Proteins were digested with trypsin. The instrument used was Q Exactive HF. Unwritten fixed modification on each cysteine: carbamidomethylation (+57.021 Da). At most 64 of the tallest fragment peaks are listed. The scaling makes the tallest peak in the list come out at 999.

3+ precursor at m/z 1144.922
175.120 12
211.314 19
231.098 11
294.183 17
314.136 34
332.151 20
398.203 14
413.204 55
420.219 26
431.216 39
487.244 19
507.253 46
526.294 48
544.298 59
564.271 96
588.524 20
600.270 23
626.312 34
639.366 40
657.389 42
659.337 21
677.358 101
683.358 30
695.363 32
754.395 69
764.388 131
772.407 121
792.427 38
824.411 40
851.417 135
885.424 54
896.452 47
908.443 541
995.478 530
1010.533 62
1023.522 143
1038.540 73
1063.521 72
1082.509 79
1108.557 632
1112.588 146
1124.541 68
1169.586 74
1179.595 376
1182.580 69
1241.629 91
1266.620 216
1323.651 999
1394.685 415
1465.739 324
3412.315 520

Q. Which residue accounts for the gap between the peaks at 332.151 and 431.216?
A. A difference of 99.065 is observed; it matches valine (V), residue mass 99.068.

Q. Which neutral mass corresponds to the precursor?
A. 3431.744 Da. Working: subtract the proton mass 1.00728 from the m/z, then multiply by 3.

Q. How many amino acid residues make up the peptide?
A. It contains 37 residues.

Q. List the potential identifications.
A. TETVLLDPASAASPLTLESAAAGSALSGSSLGSSGTR
ID confidence: firm

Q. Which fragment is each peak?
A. 175.120: y(1); 231.098: b(2); 314.136: b(3)-18; 332.151: b(3); 398.203: int(PASAA); 413.204: b(4)-18; 420.219: y(4); 431.216: b(4); 507.253: y(5); 526.294: b(5)-18; 544.298: b(5); 564.271: y(6); 639.366: b(6)-18; 657.389: b(6); 659.337: y(7)-18; 677.358: y(7); 754.395: b(7)-18; 764.388: y(8); 772.407: b(7); 851.417: y(9); 908.443: y(10); 995.478: y(11); 1108.557: y(12); 1179.595: y(13); 1266.620: y(14); 1323.651: y(15); 1394.685: y(16); 1465.739: y(17)

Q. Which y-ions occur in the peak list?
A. y1, y4, y5, y6, y7, y8, y9, y10, y11, y12, y13, y14, y15, y16 and y17.

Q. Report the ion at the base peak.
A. That's y(15) at m/z 1323.651, in other words the last 15 residues (GSALSGSSLGSSGTR), charge 1+.